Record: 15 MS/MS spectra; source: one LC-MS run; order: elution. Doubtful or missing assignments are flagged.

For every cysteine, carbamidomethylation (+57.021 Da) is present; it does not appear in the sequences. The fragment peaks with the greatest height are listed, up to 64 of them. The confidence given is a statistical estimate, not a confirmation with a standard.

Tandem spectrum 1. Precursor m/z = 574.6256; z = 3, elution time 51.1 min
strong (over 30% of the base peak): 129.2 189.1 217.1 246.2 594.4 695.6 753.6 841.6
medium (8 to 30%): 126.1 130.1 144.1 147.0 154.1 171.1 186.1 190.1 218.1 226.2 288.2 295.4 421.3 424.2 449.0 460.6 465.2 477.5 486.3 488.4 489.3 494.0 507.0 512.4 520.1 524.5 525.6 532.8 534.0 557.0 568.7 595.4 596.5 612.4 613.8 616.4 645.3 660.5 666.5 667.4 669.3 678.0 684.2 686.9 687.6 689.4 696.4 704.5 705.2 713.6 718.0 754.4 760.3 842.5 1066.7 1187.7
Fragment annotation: a2 at 189.1; b2 at 217.1; y1-H2O at 129.2; y7 at 841.6; y13(2+) at 753.6; y2 at 246.2; y9(2+) at 534.0; y12(2+) at 718.0; y13-H3PO4(2+) at 704.5; y7 M+1 at 842.5; y7(2+) at 421.3; y5 at 616.4; y9 at 1066.7; b3 at 288.2; b5 at 489.3; y4 at 488.4
Putative IDs:
1. SEANSS(ph)PKPQKLEVK | good
Species: Saccharomyces cerevisiae

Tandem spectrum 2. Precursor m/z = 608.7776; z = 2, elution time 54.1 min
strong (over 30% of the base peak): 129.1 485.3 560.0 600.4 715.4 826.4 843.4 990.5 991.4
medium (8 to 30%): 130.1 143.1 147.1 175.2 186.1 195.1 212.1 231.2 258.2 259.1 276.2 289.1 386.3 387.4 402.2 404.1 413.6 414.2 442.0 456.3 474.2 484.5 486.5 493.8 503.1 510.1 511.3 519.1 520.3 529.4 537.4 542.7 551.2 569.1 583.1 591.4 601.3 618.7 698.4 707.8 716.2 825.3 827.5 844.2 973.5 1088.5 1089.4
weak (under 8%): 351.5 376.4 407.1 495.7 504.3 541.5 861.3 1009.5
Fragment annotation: p-H3PO4(2+) at 560.0; y8-H3PO4 at 990.5; y7-H3PO4 at 843.4; y8-H3PO4 M+1 at 991.4; y6-H3PO4 at 715.4; y4-H3PO4 at 485.3; y1 at 175.2; y7-H3PO4 M+1 at 844.2; y3 at 402.2; b2 at 276.2; y2 at 289.1; b2-H2O at 258.2; y6-H3PO4 M+1 at 716.2; b3-H2O at 386.3; y4-H3PO4 M+1 at 486.5; y8 at 1088.5; b4 at 519.1; b3 at 404.1; y5 at 698.4; y8 M+1 at 1089.4; y4 at 583.1; y8-H3PO4(2+) at 495.7; a3 at 376.4; y6(2+) at 407.1
Putative IDs:
1. KFQDDT(ph)LNR | firm
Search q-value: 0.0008
Species: Saccharomyces cerevisiae

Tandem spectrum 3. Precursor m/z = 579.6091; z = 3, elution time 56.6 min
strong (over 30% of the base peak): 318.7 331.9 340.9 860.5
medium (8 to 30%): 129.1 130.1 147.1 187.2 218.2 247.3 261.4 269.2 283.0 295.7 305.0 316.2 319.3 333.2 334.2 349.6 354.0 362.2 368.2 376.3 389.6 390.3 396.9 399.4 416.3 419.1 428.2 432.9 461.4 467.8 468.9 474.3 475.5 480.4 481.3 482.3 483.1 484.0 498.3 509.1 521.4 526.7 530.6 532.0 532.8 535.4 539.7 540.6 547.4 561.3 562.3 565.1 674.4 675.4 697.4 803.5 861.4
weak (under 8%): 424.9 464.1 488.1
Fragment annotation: b6-H3PO4(2+) at 340.9; b5(2+) at 331.9; y8 at 860.5; y5 at 561.3; y4 at 474.3; y8 M+1 at 861.4; a1 or y1-H2O at 129.1; y1 at 147.1; b8(2+) at 467.8; y6 at 674.4; b4-H3PO4 at 428.2; y9(2+) at 480.4; y7 at 803.5; b13-H3PO4(2+) at 697.4; b3 at 424.9
Putative IDs:
1. RS(ph)TTHDVGEISNNVK | tentative
2. RST(ph)THDVGEISNNVK | speculative
3. RSTT(ph)HDVGEISNNVK | speculative
Species: Saccharomyces cerevisiae

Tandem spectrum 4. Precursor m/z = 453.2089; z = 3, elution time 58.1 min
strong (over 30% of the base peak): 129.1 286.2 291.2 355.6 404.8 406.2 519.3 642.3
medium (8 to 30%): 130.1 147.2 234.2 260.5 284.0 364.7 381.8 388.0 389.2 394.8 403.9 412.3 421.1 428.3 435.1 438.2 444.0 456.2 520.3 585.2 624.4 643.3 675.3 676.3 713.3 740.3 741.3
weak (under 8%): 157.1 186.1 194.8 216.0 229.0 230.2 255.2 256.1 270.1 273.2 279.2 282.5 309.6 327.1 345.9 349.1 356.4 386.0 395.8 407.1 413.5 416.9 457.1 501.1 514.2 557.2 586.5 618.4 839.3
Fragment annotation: y5 at 519.3; y3 at 291.2; b6-H3PO4 at 642.3; y4 at 406.2; b2 at 286.2; a1 or y1-H2O at 129.1; b4-H3PO4 at 456.2; y7 at 675.3; y1 at 147.2; y5 M+1 at 520.3; b3-H2O at 435.1; y2 at 234.2; b6 at 740.3; b6-H3PO4 M+1 at 643.3; y7 M+1 at 676.3; y4 M+1 at 407.1; y6(2+) at 309.6; b11-H3PO4(2+) at 557.2; b10-H3PO4(2+) at 514.2; b7 at 839.3; y3-H2O at 273.2; y6 at 618.4; b4-H3PO4 M+1 at 457.1
Putative IDs:
1. RES(ph)TEGVLDGSK | tentative
2. REST(ph)EGVLDGSK | speculative
Species: Saccharomyces cerevisiae

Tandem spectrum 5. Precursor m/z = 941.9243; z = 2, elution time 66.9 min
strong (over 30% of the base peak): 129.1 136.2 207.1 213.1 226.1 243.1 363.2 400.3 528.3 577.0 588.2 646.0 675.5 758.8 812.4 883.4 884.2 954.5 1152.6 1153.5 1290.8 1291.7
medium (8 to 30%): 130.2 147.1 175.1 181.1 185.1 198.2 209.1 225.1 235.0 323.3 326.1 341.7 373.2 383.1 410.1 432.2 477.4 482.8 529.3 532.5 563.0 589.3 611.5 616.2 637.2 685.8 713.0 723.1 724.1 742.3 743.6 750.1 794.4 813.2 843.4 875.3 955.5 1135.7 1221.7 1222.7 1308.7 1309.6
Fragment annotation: y3 at 400.3; y10 at 1152.6; y6 at 812.4; y10 M+1 at 1153.5; y7 at 883.4; y10(2+) at 577.0; y8 at 954.5; y4 at 528.3; y5 at 675.5; a2 at 207.1; b3 at 363.2; b2 at 235.0; y1 at 175.1; y6 M+1 at 813.2; y11-H3PO4 at 1221.7; y11-H3PO4(2+) at 611.5; y3-NH3 at 383.1; y8 M+1 at 955.5; y4 M+1 at 529.3; y6-H2O at 794.4; y12-H3PO4 at 1308.7; y11-H3PO4 M+1 at 1222.7; b13(2+) or b14-H3PO4(2+) at 742.3
Putative IDs:
1. YAQNSS(ph)PTAAHFQPQR | good
Species: Saccharomyces cerevisiae

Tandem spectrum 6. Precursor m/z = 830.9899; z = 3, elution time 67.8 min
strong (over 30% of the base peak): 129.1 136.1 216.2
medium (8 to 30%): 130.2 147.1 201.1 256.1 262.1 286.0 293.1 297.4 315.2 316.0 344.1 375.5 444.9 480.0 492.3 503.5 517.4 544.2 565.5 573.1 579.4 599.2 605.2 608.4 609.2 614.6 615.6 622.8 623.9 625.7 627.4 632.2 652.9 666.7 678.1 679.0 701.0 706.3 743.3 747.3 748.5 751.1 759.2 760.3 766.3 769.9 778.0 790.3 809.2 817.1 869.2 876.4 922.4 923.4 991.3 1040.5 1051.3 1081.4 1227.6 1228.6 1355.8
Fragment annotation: y1-H2O at 129.1; immonium Y at 136.1; b2 at 216.2; y1 at 147.1; b3 at 315.2; y8 at 991.3; y2 at 262.1; y5 at 632.2; y6 at 747.3; b7 or b13-H3PO4(2+) at 759.2; y4 at 503.5; b9 at 1051.3; b12(2+) at 751.1; y7 at 876.4; b8 at 922.4
Putative IDs:
1. SKVEDAEYES(ph)S(ph)DDEDEKLDK | good
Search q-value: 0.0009
Species: Saccharomyces cerevisiae

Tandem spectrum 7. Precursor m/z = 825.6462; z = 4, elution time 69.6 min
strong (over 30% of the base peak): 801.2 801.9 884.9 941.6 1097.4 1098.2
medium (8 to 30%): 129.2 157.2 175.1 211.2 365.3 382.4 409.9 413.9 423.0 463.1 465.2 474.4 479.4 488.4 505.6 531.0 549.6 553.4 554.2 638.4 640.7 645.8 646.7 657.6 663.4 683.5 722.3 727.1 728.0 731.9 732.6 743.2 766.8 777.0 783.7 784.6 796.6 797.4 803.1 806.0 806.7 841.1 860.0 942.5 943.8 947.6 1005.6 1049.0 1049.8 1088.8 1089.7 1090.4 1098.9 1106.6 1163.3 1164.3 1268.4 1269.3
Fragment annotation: y20(2+) at 1097.4; y17(2+) at 941.6; y16(2+) at 884.9; p-H3PO4(4+) at 801.2; b8(2+) at 488.4; b9 at 1106.6; y19(2+) at 1049.0; y13(2+) at 727.1; y18(2+) at 1005.6; y21(2+) at 1163.3; y15(2+) at 841.1; y5 at 663.4; b13(2+) or b21(3+) at 766.8; b11(2+) or b17(3+) at 645.8; y12(2+) at 683.5; y23(2+) at 1268.4; b2(2+) or y1-H2O at 157.2; y1 at 175.1; b10-H3PO4(2+) at 553.4; b3-NH3 at 463.1; y9 at 1090.4; a1 at 129.2
Putative IDs:
1. RRS(ph)PSTPIMPSQNSNNSSSTSAIRPNNYR | fair
2. RRSPST(ph)PIMPSQNSNNSSSTSAIRPNNYR | speculative
Species: Saccharomyces cerevisiae

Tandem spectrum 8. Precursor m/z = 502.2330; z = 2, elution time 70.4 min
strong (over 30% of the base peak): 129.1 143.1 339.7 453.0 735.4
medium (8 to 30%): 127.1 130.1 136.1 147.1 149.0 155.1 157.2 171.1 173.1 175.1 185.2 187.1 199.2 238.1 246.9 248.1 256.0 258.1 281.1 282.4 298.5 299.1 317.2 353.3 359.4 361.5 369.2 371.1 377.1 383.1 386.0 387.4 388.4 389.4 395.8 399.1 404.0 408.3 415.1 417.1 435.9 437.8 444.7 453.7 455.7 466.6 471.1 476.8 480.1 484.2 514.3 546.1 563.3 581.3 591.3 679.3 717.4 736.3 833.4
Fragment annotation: a2 at 143.1; y7-H3PO4 at 735.4; y6-H3PO4(2+) at 339.7; p-H3PO4(2+) at 453.0; y1-H2O at 129.1; y5-H3PO4 at 581.3; b2 at 171.1; y1 at 147.1; y3 at 415.1; y7-H3PO4 M+1 at 736.3; y4-H3PO4 at 480.1; y5 at 679.3; y7 at 833.4; y3-H3PO4 at 317.2; y2 at 248.1; immonium Y at 136.1
Putative IDs:
1. GIGPTYS(ph)TK | good
2. GIGPTYST(ph)K | speculative
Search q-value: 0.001
Species: Saccharomyces cerevisiae

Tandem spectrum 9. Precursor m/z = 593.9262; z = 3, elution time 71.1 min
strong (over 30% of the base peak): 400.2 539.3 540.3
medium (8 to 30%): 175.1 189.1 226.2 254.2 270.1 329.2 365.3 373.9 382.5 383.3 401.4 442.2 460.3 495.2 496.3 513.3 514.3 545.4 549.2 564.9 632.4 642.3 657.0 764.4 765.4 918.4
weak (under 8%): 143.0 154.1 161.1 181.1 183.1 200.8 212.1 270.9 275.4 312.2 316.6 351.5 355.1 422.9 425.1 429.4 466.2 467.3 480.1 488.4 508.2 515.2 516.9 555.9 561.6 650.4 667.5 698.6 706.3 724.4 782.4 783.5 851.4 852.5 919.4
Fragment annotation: y5 at 539.3; y5 M+1 at 540.3; y7 at 764.4; y5(2+) at 270.1; y10-H3PO4(2+) at 496.3; y3 at 329.2; y2-H2O at 254.2; b9-H3PO4 at 918.4; y1 at 175.1; b2 at 189.1; y10(2+) at 545.4; y13-H3PO4(2+) at 657.0; y11-H3PO4(2+) or y15(3+) at 564.9; y4 at 442.2; y7 M+1 at 765.4; a2 at 161.1; y6 at 667.5; b10-H3PO4(2+) at 508.2; b9-H3PO4 M+1 at 919.4
Putative IDs:
1. STT(ph)PSHSGT(ph)PQPLGPR | tentative
2. STT(ph)PSHS(ph)GTPQPLGPR | speculative
3. STTPS(ph)HSGT(ph)PQPLGPR | speculative
Species: Saccharomyces cerevisiae

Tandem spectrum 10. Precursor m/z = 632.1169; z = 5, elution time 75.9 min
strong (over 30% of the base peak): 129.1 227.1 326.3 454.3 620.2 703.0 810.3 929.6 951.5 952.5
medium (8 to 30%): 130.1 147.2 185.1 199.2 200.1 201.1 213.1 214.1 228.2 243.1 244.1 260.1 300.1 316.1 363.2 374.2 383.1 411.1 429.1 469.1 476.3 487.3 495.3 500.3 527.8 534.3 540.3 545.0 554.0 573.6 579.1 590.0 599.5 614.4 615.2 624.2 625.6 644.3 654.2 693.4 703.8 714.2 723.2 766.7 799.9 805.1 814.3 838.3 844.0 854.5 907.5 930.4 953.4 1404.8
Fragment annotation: y1-H2O at 129.1; y8 at 951.5; y12(2+) at 703.0; y16(2+) at 929.6; y8 M+1 at 952.5; y16(3+) at 620.2; y21(3+) at 810.3; y8(2+) at 476.3; b13-H3PO4(2+) at 714.2; y3 at 374.2; b2-H3PO4 at 201.1; y2-NH3 at 243.1; y1 at 147.2; y5 at 624.2; y9(2+) at 540.3; y2 at 260.1; y14(3+) at 545.0; y12 at 1404.8; y4 at 487.3; y10(2+) at 590.0; y7 at 854.5
Putative IDs:
1. MS(ph)DSEVNQEAKPEVKPEVKPETHINLK | good
2. MSDS(ph)EVNQEAKPEVKPEVKPETHINLK | speculative
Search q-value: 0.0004
Species: Saccharomyces cerevisiae

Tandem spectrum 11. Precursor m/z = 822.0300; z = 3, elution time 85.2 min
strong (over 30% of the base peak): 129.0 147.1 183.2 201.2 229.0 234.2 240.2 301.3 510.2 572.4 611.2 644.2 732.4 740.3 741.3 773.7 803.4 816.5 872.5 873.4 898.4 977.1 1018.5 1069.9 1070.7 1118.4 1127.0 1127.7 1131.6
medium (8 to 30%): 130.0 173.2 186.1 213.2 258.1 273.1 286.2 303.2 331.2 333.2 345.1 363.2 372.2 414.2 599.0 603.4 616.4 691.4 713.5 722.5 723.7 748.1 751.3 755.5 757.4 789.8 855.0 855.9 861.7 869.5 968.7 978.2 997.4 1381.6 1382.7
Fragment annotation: y1-H2O at 129.0; y2 at 234.2; b2 at 229.0; y5 at 611.2; a2 at 201.2; y17-H3PO4(2+) at 977.1; y6 at 740.3; y20-H3PO4(2+) at 1127.0; b8 at 872.5; y19(2+) at 1118.4; y1 at 147.1; y4 at 510.2; y6 M+1 at 741.3; y3-H2O at 345.1; y12-H3PO4 at 1381.6; y8 at 997.4; y13-H3PO4(2+) at 748.1; y12-H3PO4 M+1 at 1382.7; a3 at 258.1; b3 at 286.2; y3 at 363.2; y12-H3PO4(2+) at 691.4; b4 at 414.2
Putative IDs:
1. IDGQSAYHIDS(ph)AEEKETFESK | firm
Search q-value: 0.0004
Species: Saccharomyces cerevisiae

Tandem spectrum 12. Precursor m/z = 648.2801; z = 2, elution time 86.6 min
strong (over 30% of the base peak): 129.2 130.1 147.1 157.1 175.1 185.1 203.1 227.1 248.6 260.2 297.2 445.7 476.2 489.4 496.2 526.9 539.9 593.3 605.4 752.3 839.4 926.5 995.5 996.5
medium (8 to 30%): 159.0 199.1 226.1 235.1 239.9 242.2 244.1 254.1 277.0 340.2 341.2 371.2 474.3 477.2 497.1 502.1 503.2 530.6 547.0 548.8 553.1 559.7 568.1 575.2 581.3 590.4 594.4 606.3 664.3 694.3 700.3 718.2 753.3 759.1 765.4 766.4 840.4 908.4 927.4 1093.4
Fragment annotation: a2 at 175.1; y9-H3PO4 at 995.5; y2 at 260.2; b2 at 203.1; b6-H3PO4 at 593.3; y4 at 476.2; y5 at 605.4; y6 at 752.3; y7 at 839.4; y1 at 147.1; y9-H3PO4 M+1 at 996.5; y1-H2O at 129.2; b2-H2O at 185.1; y7 M+1 at 840.4; b6-H3PO4 M+1 at 594.4; y5 M+1 at 606.3; y2-H2O at 242.2; y9 at 1093.4; y6 M+1 at 753.3; y8-H3PO4 at 908.4; y10-H3PO4(2+) at 548.8; y4 M+1 at 477.2
Putative IDs:
1. TTSS(ph)SFESEIK | tentative
2. TTS(ph)SSFESEIK | tentative
3. TTSSS(ph)FESEIK | speculative
Species: Saccharomyces cerevisiae

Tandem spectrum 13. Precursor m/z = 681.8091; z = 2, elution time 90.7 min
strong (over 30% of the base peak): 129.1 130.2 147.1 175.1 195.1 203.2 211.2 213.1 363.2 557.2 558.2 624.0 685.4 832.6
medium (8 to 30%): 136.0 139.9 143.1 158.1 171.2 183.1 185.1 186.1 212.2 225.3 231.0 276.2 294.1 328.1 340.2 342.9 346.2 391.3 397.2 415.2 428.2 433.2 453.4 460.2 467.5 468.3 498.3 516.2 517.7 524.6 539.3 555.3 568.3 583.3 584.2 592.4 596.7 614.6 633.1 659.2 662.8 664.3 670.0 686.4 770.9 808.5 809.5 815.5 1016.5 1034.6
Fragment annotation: y5-H3PO4 at 557.2; y1-H2O at 129.1; a2 at 203.2; y3-H3PO4 at 363.2; y1 at 147.1; y6-H3PO4 at 685.4; y7-H3PO4 at 832.6; b2-H2O at 213.1; b2 at 231.0; b4-H2O at 415.2; y4-H3PO4 at 460.2; b3 at 346.2; y9-H3PO4 at 1034.6; b4 at 433.2; p-H3PO4(2+) at 633.1; b3-H2O or y5(2+) at 328.1; y2-H2O at 276.2; y2 at 294.1
Putative IDs:
1. ETDSFKPPS(ph)FK | firm
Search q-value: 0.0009
Species: Saccharomyces cerevisiae

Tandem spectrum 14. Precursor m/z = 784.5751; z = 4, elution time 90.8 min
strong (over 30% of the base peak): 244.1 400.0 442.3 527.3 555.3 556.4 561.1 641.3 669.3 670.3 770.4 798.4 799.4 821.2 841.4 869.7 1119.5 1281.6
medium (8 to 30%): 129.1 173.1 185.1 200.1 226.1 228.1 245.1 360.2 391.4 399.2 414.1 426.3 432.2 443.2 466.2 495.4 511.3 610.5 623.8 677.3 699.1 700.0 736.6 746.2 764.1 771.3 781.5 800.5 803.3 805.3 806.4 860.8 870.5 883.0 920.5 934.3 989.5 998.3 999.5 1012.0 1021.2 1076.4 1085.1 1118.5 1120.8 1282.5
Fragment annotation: b5 at 555.3; b6 at 669.3; b7 at 798.4; b4 at 442.3; b7(2+) at 400.0; y13(2+) or b8 at 869.7; b7 M+1 at 799.4; y4 at 561.1; b15(2+) or y13-H3PO4(2+) at 821.2; b6 M+1 at 670.3; a7 at 770.4; y10-H3PO4 at 1281.6; b5 M+1 at 556.4; a2 at 244.1; a8 at 841.4; y9-H3PO4 at 1118.5; b4 M+1 at 443.2; a1 or y1-H2O at 129.1; y3 at 432.2; y18-H3PO4(2+) at 1085.1; y6 at 805.3; y10-H3PO4 M+1 at 1282.5; y8-H3PO4 at 989.5; y7 at 920.5; y8-H3PO4(2+) at 495.4
Putative IDs:
1. RDGLLNEAEGDNIDEDYES(ph)DEDEERK | firm
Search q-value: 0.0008
Species: Saccharomyces cerevisiae

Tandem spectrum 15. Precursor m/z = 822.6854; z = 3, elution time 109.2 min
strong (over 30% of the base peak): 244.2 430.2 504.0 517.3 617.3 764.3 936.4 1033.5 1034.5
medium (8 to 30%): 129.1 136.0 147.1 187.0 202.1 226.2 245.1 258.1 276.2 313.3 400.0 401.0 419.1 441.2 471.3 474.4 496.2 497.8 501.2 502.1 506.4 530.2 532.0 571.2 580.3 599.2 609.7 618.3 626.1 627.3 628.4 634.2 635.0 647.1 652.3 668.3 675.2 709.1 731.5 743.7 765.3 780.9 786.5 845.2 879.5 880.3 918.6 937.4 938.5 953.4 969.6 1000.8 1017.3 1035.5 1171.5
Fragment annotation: y9 at 1033.5; y2-H2O at 244.2; y9 M+1 at 1034.5; y5 at 617.3; y6 at 764.3; y8 at 936.4; b11-H3PO4(2+) or y9(2+) at 517.3; y4 at 504.0; y8 M+1 at 937.4; y5 M+1 at 618.3; b6-H2O or y5-H2O at 599.2; y6 M+1 at 765.3; y12(2+) or b14-H3PO4(2+) at 668.3; y7 at 879.5; b10-NH3 at 1017.3
Putative IDs:
1. S(ph)SFSGASSNEPTNSPGDFLNQSR | speculative
2. SS(ph)FSGASSNEPTNSPGDFLNQSR | speculative
3. SSFS(ph)GASSNEPTNSPGDFLNQSR | speculative
4. SSFSGASSNEPTNS(ph)PGDFLNQSR | speculative

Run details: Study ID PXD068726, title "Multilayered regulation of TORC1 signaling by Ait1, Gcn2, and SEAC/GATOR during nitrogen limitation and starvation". Source organism: Saccharomyces cerevisiae. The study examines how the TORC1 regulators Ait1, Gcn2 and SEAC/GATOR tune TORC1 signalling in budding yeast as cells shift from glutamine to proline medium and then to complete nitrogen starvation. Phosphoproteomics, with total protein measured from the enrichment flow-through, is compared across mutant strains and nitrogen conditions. The digest was prepared with trypsin. Acquisition was done on Orbitrap Fusion Lumos. Fragment m/z values are accurate only to about 0.5.